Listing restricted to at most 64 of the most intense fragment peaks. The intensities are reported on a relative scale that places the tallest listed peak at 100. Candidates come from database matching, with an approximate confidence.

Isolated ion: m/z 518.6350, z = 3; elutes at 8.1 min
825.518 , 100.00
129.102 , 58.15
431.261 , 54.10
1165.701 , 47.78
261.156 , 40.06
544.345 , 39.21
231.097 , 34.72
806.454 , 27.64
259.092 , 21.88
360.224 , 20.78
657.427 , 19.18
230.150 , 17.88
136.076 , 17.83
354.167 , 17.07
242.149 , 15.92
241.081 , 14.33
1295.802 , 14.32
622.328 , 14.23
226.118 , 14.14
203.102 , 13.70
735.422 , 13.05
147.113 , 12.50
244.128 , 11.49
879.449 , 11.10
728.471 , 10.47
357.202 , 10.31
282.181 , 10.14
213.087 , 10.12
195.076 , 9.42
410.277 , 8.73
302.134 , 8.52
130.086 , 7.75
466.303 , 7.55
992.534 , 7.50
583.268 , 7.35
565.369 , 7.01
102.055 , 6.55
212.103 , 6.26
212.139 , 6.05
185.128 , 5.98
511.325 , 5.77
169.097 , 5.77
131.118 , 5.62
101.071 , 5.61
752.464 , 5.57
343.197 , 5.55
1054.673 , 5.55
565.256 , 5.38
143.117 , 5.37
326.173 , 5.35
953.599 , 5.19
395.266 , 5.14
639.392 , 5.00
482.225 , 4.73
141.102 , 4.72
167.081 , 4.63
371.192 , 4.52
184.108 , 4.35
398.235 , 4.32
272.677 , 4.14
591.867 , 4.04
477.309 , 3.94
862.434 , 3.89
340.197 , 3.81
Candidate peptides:
1. EELQTKPALLAVNK: secure
Mods: none
Matched intensity: 76%
Bond coverage: 11 of 13
Measured neutral mass: 1552.883 Da
Ion assignments: 147.113 y1, 261.156 y2, 360.224 y3, 431.261 y4, 544.345 y5, 272.677 y5++, 657.427 y6, 728.471 y7, 825.518 y8, 477.309 y9++, 591.867 y11++, 1295.802 y12, 259.092 b2, 129.102 y1-H2O, 130.086 y1-NH3, 244.128 y2-NH3, 343.197 y3-NH3, 1165.701 y11-NH3, 241.081 b2-H2O, 354.167 b3-H2O, 482.225 b4-H2O, 583.268 b5-H2O, 879.449 b8-H2O, 992.534 b9-H2O, 102.055 a1, 231.097 a2, 141.102 PA-CO internal, 169.097 PA internal, 185.128 AL internal, 212.139 TK-H2O internal, 230.150 TK internal, 242.149 LQ internal, 282.181 PAL internal, 371.192 ELQ internal, 395.266 PALL internal, 410.277 KPAL internal, 466.303 PALLA internal, 565.369 PALLAV internal, 101.071 imm Q

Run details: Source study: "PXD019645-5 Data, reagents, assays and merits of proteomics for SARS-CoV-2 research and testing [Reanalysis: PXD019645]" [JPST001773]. The protease used was trypsin. Spectra were acquired on Orbitrap Fusion Lumos.